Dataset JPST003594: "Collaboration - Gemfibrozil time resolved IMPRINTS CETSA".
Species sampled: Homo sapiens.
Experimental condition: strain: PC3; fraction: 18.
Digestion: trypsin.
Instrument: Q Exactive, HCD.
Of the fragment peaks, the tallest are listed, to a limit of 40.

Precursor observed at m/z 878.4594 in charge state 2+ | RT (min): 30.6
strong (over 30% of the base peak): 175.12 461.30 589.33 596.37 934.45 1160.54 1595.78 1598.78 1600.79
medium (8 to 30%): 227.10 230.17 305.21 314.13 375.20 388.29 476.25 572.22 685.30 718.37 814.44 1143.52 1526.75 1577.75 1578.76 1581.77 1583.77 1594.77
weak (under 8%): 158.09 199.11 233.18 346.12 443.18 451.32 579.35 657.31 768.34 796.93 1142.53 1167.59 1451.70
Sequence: YK(+304.21)PESEELTAER
Match probability: 0.99
Runners-up: n/a
Mods: a TMTpro tag on K2
Molecular formula: C70[13C]7H123N17[15N]2O27
Intensity explained: 52%
Bond coverage: 8 of 11
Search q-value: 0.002
Protein match: Protein disulfide-isomerase (P4HB, P07237)
Residues: 327-338
Annotated peaks: {"158.09": "y1-NH3", "175.12": "y1", "199.11": "internal-PE-CO", "227.10": "internal-PE", "305.21": "whole tag", "314.13": "internal-PES", "346.12": "internal-ESE", "375.20": "y3", "443.18": "internal-PESE", "476.25": "y4", "572.22": "internal-PESEE", "579.35": "b2-NH3", "589.33": "y5", "596.37": "b2", "685.30": "internal-PESEEL", "718.37": "y6", "796.93": "y11(2+)", "934.45": "y8", "1142.53": "y10-H2O", "1143.52": "y10-NH3", "1160.54": "y10", "1167.59": "b7"}